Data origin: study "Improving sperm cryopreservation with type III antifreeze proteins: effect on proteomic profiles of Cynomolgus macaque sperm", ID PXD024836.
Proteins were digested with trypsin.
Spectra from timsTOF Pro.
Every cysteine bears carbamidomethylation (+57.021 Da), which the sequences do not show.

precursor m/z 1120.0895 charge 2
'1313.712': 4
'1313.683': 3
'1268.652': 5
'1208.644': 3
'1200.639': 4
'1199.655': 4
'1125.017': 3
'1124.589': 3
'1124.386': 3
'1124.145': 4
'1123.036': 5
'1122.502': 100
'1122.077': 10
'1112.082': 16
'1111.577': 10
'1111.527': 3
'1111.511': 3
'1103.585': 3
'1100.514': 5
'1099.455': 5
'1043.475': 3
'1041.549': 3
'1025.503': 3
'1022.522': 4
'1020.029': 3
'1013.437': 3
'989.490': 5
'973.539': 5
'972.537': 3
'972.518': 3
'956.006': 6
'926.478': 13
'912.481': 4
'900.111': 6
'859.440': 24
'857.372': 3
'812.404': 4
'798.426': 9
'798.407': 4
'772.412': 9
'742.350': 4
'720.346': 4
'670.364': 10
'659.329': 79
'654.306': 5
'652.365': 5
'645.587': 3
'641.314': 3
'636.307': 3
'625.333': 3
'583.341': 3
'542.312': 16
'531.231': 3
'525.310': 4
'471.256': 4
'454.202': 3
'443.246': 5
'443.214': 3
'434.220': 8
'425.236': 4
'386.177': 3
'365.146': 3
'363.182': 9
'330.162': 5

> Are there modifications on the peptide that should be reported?
No reportable modification.

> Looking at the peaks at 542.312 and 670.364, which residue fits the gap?
The match is glutamine (Q): gap 128.052, residue mass 128.059.

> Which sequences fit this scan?
* SIELVQQQNVQLSLPQATDK | 99%

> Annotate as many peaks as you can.
330.162 = b(3); 363.182 = y(3); 425.236 = b(4)-H2O; 434.220 = y(4); 443.246 = b(4); 542.312 = b(5); 641.314 = y(6)-H2O; 652.365 = b(6)-H2O; 659.329 = y(6); 670.364 = b(6); 772.412 = y(7); 798.426 = b(7); 859.440 = y(8); 926.478 = b(8); 972.537 = y(9); 1020.029 = y(18)++; 1022.522 = b(9)-H2O; 1111.577 = parent-NH3++; 1112.082 = parent-NH3++ isotope; 1199.655 = y(11); 1313.712 = y(12)

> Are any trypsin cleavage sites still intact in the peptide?
Missed sites: 0.